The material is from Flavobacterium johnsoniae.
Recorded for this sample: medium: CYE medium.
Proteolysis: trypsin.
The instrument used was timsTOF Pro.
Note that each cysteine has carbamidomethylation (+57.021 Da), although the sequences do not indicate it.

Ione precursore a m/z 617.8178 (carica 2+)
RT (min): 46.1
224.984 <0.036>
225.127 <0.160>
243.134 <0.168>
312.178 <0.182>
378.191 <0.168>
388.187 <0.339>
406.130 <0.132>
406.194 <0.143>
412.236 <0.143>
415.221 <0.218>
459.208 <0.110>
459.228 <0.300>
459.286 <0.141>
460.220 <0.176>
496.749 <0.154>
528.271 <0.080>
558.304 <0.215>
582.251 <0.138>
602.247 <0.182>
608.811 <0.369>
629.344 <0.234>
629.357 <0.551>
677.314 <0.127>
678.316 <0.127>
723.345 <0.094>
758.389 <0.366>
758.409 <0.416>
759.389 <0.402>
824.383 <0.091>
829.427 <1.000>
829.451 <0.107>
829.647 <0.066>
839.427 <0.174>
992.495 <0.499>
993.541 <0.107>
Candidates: {"EIYAEAFVHR": "99%"}
Calculated monoisotopic mass: 1233.6142 Da; Neutral mass: 1233.621 Da; Residues whose order the peaks leave open: E1-I2, H9-R10
Labelled peaks: 225.127 b2-H2O | 243.134 b2 | 312.178 y2 | 388.187 b3-H2O | 406.194 b3 | 415.221 y7 2+ | 459.228 b4-H2O | 496.749 y8 2+ | 558.304 y4 | 608.811 precursor-H2O 2+ | 629.357 y5 | 677.314 b6 | 758.389 y6 | 824.383 b7 | 829.427 y7 | 992.495 y8